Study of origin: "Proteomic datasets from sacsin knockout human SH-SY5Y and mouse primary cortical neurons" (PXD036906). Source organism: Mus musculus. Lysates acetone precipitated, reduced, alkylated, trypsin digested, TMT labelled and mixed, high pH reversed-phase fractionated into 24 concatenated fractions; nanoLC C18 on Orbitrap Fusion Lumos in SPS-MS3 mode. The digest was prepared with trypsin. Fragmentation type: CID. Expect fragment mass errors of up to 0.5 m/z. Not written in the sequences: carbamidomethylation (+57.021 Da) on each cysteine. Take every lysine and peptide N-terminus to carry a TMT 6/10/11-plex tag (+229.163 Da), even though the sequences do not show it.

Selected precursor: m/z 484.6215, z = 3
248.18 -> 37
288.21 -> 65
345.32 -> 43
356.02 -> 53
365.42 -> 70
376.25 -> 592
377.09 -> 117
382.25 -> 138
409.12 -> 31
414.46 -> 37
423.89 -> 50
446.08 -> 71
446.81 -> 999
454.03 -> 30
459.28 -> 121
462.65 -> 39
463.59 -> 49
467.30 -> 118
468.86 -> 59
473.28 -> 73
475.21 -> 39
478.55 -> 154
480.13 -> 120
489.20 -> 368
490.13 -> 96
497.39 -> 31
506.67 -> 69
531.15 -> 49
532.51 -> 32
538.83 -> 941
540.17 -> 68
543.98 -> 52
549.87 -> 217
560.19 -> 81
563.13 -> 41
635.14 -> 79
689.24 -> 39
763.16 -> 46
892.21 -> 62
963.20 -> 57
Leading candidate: EIYQEALK
Match confidence: secure
Formula: C61[13C]8H112N12[15N]2O19 | Cleavages seen: 5 of 7 | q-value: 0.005 | Taxon: Mus musculus | Order not shown by the fragments: E1-Y3
Ion assignments: 446.81 (b_5²⁺) | 538.83 (b_7²⁺) | 376.25 (y_1) | 489.20 (y_2) | 478.55 (prec-H2O³⁺) | 382.25 (b_4²⁺) | 377.09 (y_1 isotope) | 490.13 (y_2 isotope) | 560.19 (y_3) | 635.14 (b_3) | 892.21 (b_5) | 763.16 (b_4) | 689.24 (y_4) | 409.12 (y_5²⁺) | 454.03 (b_2-H2O)